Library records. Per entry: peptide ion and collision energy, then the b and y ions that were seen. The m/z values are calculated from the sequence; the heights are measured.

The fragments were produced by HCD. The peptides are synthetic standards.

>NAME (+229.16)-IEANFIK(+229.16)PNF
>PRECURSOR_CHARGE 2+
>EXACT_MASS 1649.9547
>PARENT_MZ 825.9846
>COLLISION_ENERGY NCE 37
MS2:
mass=280.129;height=5 <y2>
mass=343.254;height=40 <b1>
mass=377.182;height=15 <y3>
mass=472.297;height=51 <b2>
mass=543.334;height=24 <b3>
mass=590.340;height=2 <y8²⁺>
mass=637.897;height=100 <b7²⁺>
mass=657.377;height=48 <b4>
mass=686.424;height=1 <b8²⁺>
mass=734.440;height=47 <y4>
mass=743.445;height=18 <b9²⁺>
mass=804.445;height=66 <b5>
mass=847.524;height=10 <y5>
mass=917.529;height=45 <b6>
mass=994.592;height=7 <y6>
mass=1108.635;height=6 <y7>
mass=1179.672;height=6 <y8>
mass=1274.787;height=5 <b7>
mass=1308.715;height=8 <y9>
$$$$

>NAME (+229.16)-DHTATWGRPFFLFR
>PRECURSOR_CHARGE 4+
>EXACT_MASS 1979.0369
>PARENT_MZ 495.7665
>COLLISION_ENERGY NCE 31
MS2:
mass=175.119;height=19 <y1>
mass=241.632;height=31 <b2²⁺>
mass=292.156;height=33 <b3²⁺>
mass=322.187;height=4 <y2>
mass=327.674;height=5 <b4²⁺>
mass=345.197;height=16 <b1>
mass=435.271;height=6 <y3>
mass=482.256;height=39 <b2>
mass=520.295;height=28 <y8²⁺>
mass=582.340;height=5 <y4>
mass=583.304;height=3 <b3>
mass=613.335;height=53 <y9²⁺>
mass=654.341;height=3 <b4>
mass=663.859;height=100 <y10²⁺>
mass=699.378;height=52 <y11²⁺>
mass=749.901;height=14 <y12²⁺>
mass=755.389;height=5 <b5>
mass=826.461;height=17 <y6>
$$$$

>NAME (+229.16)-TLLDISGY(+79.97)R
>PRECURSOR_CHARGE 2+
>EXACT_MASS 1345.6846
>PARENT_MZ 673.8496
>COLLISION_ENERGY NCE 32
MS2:
mass=175.119;height=25 <y1>
mass=331.218;height=23 <b1>
mass=418.149;height=2 <y2>
mass=444.302;height=20 <b2>
mass=475.170;height=5 <y3>
mass=557.386;height=15 <b3>
mass=562.202;height=11 <y4>
mass=672.413;height=100 <b4>
mass=675.286;height=80 <y5>
mass=785.497;height=16 <b5>
mass=790.313;height=15 <y6>
mass=872.529;height=10 <b6>
mass=903.397;height=14 <y7>
mass=929.551;height=6 <b7>
mass=1016.481;height=14 <y8>
mass=1172.580;height=8 <b8>
$$$$

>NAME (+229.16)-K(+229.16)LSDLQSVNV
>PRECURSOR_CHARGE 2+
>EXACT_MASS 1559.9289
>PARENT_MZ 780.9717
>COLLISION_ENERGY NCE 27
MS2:
mass=232.129;height=21 <y2>
mass=331.198;height=3 <y3>
mass=418.230;height=3 <y4>
mass=508.331;height=6 <b5²⁺>
mass=546.288;height=2 <y5>
mass=572.361;height=36 <b6²⁺>
mass=587.428;height=4 <b1>
mass=615.877;height=68 <b7²⁺>
mass=659.372;height=3 <y6>
mass=665.411;height=100 <b8²⁺>
mass=700.512;height=1 <b2>
mass=722.432;height=83 <b9²⁺>
mass=787.544;height=1 <b3>
mass=902.571;height=7 <b4>
mass=1015.655;height=4 <b5>
mass=1143.714;height=7 <b6>
mass=1230.746;height=4 <b7>
mass=1329.814;height=4 <b8>
$$$$

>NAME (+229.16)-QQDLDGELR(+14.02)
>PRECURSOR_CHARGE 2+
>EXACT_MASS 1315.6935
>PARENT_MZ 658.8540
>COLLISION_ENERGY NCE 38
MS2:
mass=189.135;height=49 <y1>
mass=302.219;height=79 <y2>
mass=358.229;height=31 <b1>
mass=431.261;height=2 <y3>
mass=486.287;height=13 <b2>
mass=488.283;height=100 <y4>
mass=601.314;height=63 <b3>
mass=603.310;height=20 <y5>
mass=714.398;height=18 <b4>
mass=716.394;height=32 <y6>
mass=829.425;height=41 <b5>
mass=831.421;height=4 <y7>
mass=886.447;height=8 <b6>
mass=959.479;height=7 <y8>
mass=1015.489;height=25 <b7>
mass=1128.573;height=5 <b8>
$$$$

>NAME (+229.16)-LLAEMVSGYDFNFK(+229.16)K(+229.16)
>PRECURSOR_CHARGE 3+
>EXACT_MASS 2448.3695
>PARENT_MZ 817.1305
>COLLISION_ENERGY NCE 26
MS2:
mass=343.254;height=29 <b1>
mass=367.270;height=4 <y2²⁺>
mass=376.276;height=15 <y1>
mass=440.805;height=4 <y3²⁺>
mass=456.338;height=24 <b2>
mass=497.826;height=6 <y4²⁺>
mass=527.375;height=14 <b3>
mass=571.360;height=100 <y5²⁺>
mass=628.874;height=5 <y6²⁺>
mass=656.418;height=15 <b4>
mass=710.405;height=4 <y7²⁺>
mass=733.534;height=4 <y2>
mass=738.916;height=12 <y8²⁺>
mass=782.432;height=24 <y9²⁺>
mass=787.459;height=15 <b5>
mass=831.966;height=13 <y10²⁺>
mass=880.602;height=3 <y3>
mass=886.527;height=14 <b6>
mass=897.487;height=14 <y11²⁺>
mass=962.008;height=15 <y12²⁺>
mass=973.559;height=6 <b7>
mass=994.645;height=6 <y4>
mass=997.526;height=25 <y13²⁺>
mass=1030.580;height=4 <b8>
mass=1037.558;height=7 <b14²⁺>
mass=1054.069;height=25 <y14²⁺>
mass=1141.713;height=3 <y5>
mass=1193.644;height=3 <b9>
mass=1256.740;height=2 <y6>
mass=1308.671;height=23 <b10>
$$$$

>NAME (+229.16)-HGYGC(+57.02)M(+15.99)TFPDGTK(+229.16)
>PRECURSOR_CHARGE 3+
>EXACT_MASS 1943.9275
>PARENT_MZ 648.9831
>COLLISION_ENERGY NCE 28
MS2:
mass=367.229;height=2 <b1>
mass=373.716;height=22 <y5²⁺>
mass=376.276;height=4 <y1>
mass=402.687;height=6 <b5²⁺>
mass=447.250;height=4 <y6²⁺>
mass=476.204;height=11 <b6²⁺>
mass=477.323;height=2 <y2>
mass=526.728;height=18 <b7²⁺>
mass=534.345;height=13 <y3>
mass=600.262;height=4 <b8²⁺>
mass=644.335;height=3 <b4>
mass=649.372;height=100 <y4>
mass=746.425;height=54 <y5>
mass=804.366;height=3 <b5>
mass=893.493;height=2 <y6>
mass=1052.449;height=1 <b7>
mass=1199.518;height=3 <b8>
$$$$

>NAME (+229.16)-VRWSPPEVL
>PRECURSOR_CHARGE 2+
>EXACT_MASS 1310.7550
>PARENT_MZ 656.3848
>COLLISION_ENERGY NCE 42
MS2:
mass=132.102;height=9 <y1>
mass=231.170;height=13 <y2>
mass=329.239;height=8 <b1>
mass=379.729;height=20 <b4²⁺>
mass=428.256;height=30 <b5²⁺>
mass=457.266;height=6 <y4>
mass=476.782;height=48 <b6²⁺>
mass=485.340;height=14 <b2>
mass=541.303;height=100 <b7²⁺>
mass=554.318;height=24 <y5>
mass=590.837;height=7 <b8²⁺>
mass=671.419;height=3 <b3>
mass=758.451;height=10 <b4>
mass=983.531;height=1 <y8>
mass=1081.599;height=21 <b7>
$$$$

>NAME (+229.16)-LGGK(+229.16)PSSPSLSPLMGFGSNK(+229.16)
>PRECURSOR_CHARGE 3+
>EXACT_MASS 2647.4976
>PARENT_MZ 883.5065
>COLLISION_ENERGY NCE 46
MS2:
mass=343.254;height=75 <b1>
mass=376.276;height=93 <y1>
mass=400.276;height=33 <b2>
mass=407.781;height=42 <b4²⁺>
mass=456.308;height=6 <b5²⁺>
mass=457.297;height=39 <b3>
mass=490.319;height=48 <y2>
mass=499.824;height=34 <b6²⁺>
mass=543.340;height=67 <b7²⁺>
mass=577.351;height=38 <y3>
mass=591.866;height=4 <b8²⁺>
mass=634.372;height=79 <y4>
mass=635.382;height=100 <b9²⁺>
mass=691.924;height=22 <b10²⁺>
mass=735.440;height=22 <b11²⁺>
mass=781.441;height=26 <y5>
mass=814.555;height=57 <b4>
mass=838.462;height=60 <y6>
mass=969.503;height=28 <y7>
mass=998.640;height=10 <b6>
mass=1082.587;height=9 <y8>
mass=1085.672;height=15 <b7>
mass=1096.611;height=2 <y17²⁺>
mass=1179.639;height=12 <y9>
mass=1266.671;height=4 <y10>
mass=1269.757;height=5 <b9>
$$$$

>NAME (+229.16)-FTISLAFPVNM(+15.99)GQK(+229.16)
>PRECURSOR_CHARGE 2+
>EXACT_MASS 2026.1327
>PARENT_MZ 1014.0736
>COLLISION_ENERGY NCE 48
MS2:
mass=376.276;height=42 <y1>
mass=377.239;height=100 <b1>
mass=478.286;height=95 <b2>
mass=504.334;height=11 <y2>
mass=561.356;height=20 <y3>
mass=591.370;height=45 <b3>
mass=678.402;height=71 <b4>
mass=791.486;height=21 <b5>
mass=862.524;height=17 <b6>
mass=1009.592;height=3 <b7>
$$$$

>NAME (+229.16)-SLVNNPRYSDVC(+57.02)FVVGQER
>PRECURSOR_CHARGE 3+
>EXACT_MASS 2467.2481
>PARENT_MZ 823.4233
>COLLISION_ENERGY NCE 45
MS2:
mass=175.119;height=100 <y1>
mass=304.162;height=12 <y2>
mass=317.202;height=59 <b1>
mass=430.286;height=60 <b2>
mass=432.220;height=5 <y3>
mass=489.242;height=28 <y4>
mass=505.801;height=6 <b7²⁺>
mass=529.355;height=50 <b3>
mass=588.310;height=18 <y5>
mass=643.398;height=58 <b4>
mass=687.378;height=13 <y6>
mass=688.362;height=87 <b10²⁺>
mass=737.896;height=14 <b11²⁺>
mass=757.441;height=40 <b5>
mass=817.912;height=23 <b12²⁺>
mass=834.447;height=15 <y7>
mass=854.493;height=6 <b6>
mass=891.446;height=9 <b13²⁺>
mass=994.477;height=18 <y8>
mass=1093.546;height=37 <y9>
mass=1208.573;height=8 <y10>
mass=1295.605;height=15 <y11>
mass=1375.717;height=5 <b10>
mass=1458.668;height=9 <y12>
$$$$